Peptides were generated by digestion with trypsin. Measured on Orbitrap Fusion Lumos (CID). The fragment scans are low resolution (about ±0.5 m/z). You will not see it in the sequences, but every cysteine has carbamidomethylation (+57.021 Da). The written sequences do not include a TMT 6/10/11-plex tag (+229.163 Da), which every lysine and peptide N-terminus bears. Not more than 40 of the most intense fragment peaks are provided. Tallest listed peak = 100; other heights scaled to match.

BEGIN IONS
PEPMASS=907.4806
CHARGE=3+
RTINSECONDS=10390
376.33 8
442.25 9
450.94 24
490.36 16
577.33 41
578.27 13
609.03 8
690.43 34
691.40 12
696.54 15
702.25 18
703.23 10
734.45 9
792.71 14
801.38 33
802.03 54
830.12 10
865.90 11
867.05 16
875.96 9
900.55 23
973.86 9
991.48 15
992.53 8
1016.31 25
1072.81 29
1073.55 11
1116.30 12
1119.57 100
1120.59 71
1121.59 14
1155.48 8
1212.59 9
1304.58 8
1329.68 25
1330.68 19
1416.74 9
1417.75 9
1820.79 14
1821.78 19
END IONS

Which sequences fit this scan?
LVYEQEQPLSCDEPILSNK
Estimated probability: 99%
Other contenders: none close

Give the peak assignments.
ion	m/z
y(1)	376.33
y(2)	490.36
y(3)	577.33
y(4)	690.43
y(6)	900.55
y(6)++	450.94
y(9)	1304.58
y(10)++	696.54
y(12)++	801.38
y(13)++	865.90
b(2)	442.25
b(4)	734.45
b(6)	991.48
b(7)	1119.57
b(8)++	609.03
b(9)	1329.68
b(10)	1416.74
b(13)	1820.79
b(15)++	1016.31
b(16)++	1072.81
b(17)++	1116.30
y(3) isotope	578.27
y(4) isotope	691.40
b(6) isotope	992.53
b(7) isotope	1120.59
b(9) isotope	1330.68
b(10) isotope	1417.75
b(13) isotope	1821.78

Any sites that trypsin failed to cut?
Zero missed sites.